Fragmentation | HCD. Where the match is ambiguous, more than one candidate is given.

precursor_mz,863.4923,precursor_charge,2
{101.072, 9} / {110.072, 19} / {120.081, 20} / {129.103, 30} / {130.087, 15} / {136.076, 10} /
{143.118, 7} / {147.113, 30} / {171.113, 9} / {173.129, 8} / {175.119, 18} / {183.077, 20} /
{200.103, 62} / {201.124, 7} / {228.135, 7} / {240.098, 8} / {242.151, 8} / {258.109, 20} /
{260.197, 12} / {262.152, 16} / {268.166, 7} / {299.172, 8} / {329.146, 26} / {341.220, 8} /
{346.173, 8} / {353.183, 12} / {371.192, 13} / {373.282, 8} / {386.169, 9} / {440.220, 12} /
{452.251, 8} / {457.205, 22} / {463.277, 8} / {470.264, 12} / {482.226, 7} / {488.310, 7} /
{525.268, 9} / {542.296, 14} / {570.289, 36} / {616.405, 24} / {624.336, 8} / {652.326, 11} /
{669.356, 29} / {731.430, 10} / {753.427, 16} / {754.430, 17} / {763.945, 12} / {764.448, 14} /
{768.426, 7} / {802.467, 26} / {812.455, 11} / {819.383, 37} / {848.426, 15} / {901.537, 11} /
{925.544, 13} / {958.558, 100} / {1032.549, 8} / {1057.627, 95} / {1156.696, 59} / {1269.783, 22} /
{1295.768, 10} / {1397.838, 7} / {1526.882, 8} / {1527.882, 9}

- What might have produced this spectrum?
  AQEQLVVGVADKDLLK
Assignment confidence: confident, 99%

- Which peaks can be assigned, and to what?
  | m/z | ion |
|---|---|
| 101.072 | imm. Q |
| 129.103 | y1-H2O |
| 130.087 | y1-NH3 |
| 143.118 | internal-VA-CO |
| 147.113 | y1 |
| 171.113 | internal-VA |
| 183.077 | b2-NH3 |
| 200.103 | b2 |
| 228.135 | internal-GVA |
| 240.098 | internal-QE-H2O |
| 242.151 | internal-QL |
| 258.109 | internal-QE |
| 260.197 | y2 |
| 329.146 | b3 |
| 341.220 | internal-QLV |
| 353.183 | internal-EQL-H2O |
| 371.192 | internal-EQL |
| 373.282 | y3 |
| 386.169 | internal-QEQ |
| 457.205 | b4 |
| 470.264 | internal-EQLV |
| 488.310 | y4 |
| 542.296 | a5 |
| 570.289 | b5 |
| 616.405 | y5 |
| 652.326 | b6-NH3 |
| 669.356 | b6 |
| 731.430 | y6 |
| 763.945 | y14++ |
| 764.448 | y14++ M+1 |
| 768.426 | b7 |
| 802.467 | y7 |
| 901.537 | y8 |
| 958.558 | y9 |
| 1057.627 | y10 |
| 1156.696 | y11 |
| 1269.783 | y12 |
| 1397.838 | y13 |
| 1526.882 | y14 |
| 1527.882 | y14 M+1 |

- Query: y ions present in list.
  y1, y2, y3, y4, y5, y6, y7, y8, y9, y10, y11, y12, y13 and y14.

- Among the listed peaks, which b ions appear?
  b2, b3, b4, b5, b6 and b7.